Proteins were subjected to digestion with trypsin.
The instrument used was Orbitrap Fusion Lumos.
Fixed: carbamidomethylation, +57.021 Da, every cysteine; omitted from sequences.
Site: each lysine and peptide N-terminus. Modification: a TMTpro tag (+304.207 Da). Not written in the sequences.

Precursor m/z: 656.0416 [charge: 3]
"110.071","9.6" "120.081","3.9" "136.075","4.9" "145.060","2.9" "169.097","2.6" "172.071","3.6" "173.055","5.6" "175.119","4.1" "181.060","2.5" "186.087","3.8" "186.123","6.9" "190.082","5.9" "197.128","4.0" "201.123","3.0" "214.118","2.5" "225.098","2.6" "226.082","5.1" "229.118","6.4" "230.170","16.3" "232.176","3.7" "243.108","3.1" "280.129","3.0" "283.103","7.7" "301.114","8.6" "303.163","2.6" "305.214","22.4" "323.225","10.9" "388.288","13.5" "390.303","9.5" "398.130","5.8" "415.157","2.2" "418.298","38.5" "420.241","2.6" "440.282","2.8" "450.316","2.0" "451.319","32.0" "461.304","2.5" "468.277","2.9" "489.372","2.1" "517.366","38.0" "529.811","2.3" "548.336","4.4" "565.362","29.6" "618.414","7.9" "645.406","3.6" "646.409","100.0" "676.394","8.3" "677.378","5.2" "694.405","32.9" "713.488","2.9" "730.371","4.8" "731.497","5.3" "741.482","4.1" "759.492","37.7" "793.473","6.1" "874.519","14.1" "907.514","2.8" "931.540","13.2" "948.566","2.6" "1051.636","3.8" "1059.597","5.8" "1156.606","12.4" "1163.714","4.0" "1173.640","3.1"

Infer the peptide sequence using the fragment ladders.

The precursor ion (m/z 656.0416, charge 3+) has a neutral mass of 1965.103 Da.

y ions: C-terminus first, starting mass water plus a proton (19.018):
y1 451.319: +432.301 = K(+304.21)
y2 565.362: +114.043 = N
y3 694.405: +129.043 = E
y4 793.473: +99.068 = V
y5 907.514: +114.041 = N
From the final y ion to the whole peptide (MH+): 1058.60 = an unassigned stretch

b series | from N-terminus | start H+ (1.007):
b1 418.298: +417.291 = L/I with the terminal +304.21
b2 517.366: +99.068 = V
b3 646.409: +129.043 = E
b4 759.492: +113.083 = L/I
b5 874.519: +115.027 = perhaps D
b6 931.540: +57.021 = G
b7 1059.597: +128.057 = Q
b8 1173.640: +114.043 = N

Result: LVEL<115.027>GQNVENK, incomplete where a mass is shown. Mass does not tell L from I, so L stands for either.

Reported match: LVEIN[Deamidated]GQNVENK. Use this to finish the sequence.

N[Deamidated] accounts for the 115.027 gap (calc. 115.027).
Its calculated mass is 1965.103 Da, and the precursor gives 1965.103.

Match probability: 0.99
Fragment ions: internal N[Deamidated]G-CO at 145.06, internal N[Deamidated]G at 173.06, internal GQ at 186.09, internal NV-CO at 186.12, internal VE-CO at 201.12, internal NV at 214.12, internal VE at 229.12, internal QN at 243.11, internal N[Deamidated]GQ at 301.11, cleaved tag at 305.21, a1 at 390.30, internal N[Deamidated]GQN at 415.16, b1 at 418.30, y1 at 451.32, a2 at 489.37, b2 at 517.37, y2-NH3 at 548.34, y2 at 565.36, a3 at 618.41, b3 at 646.41, y3-H2O at 676.39, y3-NH3 at 677.38, y3 at 694.41, a4 at 731.50, b4-H2O at 741.48, b4 at 759.49, y4 at 793.47, b5 at 874.52, y5 at 907.51, b6 at 931.54, b7 at 1059.60, b8-NH3 at 1156.61, b8 at 1173.64